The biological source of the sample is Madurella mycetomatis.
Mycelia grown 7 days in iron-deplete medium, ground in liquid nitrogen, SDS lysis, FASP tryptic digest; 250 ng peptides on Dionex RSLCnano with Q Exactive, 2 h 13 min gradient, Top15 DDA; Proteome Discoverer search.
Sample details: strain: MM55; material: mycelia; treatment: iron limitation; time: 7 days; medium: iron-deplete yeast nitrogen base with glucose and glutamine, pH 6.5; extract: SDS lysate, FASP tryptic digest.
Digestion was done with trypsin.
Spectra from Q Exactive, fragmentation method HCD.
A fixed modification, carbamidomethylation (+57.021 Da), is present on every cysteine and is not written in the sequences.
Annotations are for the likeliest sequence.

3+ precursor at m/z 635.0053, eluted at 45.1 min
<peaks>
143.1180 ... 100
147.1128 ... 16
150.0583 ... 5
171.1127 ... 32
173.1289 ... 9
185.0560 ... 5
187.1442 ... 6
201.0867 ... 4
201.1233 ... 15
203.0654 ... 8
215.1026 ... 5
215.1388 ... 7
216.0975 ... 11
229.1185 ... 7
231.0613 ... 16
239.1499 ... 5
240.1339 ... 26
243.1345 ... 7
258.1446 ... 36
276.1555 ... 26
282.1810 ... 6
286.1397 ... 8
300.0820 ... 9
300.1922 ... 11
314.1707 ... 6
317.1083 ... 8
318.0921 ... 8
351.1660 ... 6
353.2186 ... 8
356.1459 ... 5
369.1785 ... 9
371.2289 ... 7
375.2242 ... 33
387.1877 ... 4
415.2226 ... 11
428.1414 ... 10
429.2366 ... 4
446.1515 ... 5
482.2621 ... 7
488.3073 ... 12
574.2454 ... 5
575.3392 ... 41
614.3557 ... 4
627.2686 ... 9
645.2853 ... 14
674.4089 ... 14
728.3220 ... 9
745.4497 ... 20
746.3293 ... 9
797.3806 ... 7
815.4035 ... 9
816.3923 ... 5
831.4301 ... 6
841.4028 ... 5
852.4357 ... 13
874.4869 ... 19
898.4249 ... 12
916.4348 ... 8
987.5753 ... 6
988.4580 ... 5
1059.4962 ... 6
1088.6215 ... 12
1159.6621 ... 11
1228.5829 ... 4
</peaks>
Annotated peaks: 143.1180 is a2, 147.1128 is y1, 171.1127 is b2, 173.1289 is internal SI-CO, 185.0560 is internal DS-H2O, 187.1442 is internal TL-CO, 201.0867 is internal EA, 201.1233 is internal SI, 203.0654 is internal DS, 215.1026 is internal VD, 215.1388 is internal TL, 216.0975 is internal SQ, 229.1185 is internal VE, 231.0613 is internal DD, 243.1345 is internal LE, 258.1446 is a3, 276.1555 is y2, 282.1810 is internal VSI-H2O, 286.1397 is b3, 300.0820 is internal DDS-H2O, 300.1922 is internal VSI, 314.1707 is internal LEA, 318.0921 is internal DDS, 371.2289 is internal AVSI, 375.2242 is y3, 387.1877 is internal EAVS, 429.2366 is y8-NH3^2, 446.1515 is internal DDSQ, 488.3073 is y4, 575.3392 is y5, 674.4089 is y6, 745.4497 is y7, 797.3806 is b8-H2O, 874.4869 is y8, 898.4249 is b9-H2O, 916.4348 is b9, 987.5753 is y9, 1088.6215 is y10, 1159.6621 is y11
Interpretation: AVDDSQKATLEAVSIVEK (0.99)
Modified residues: none; Precursor error: -0.3 ppm; Share of listed intensity explained: 74%; Cleavages seen: 13 of 17; Protein: Elongation factor 1-gamma 1 (MMYC01_204766, A0A175W7C5); Protein positions: 125-142; Organism: Madurella mycetomatis; Order not shown by the fragments: A1-V2, D4-K7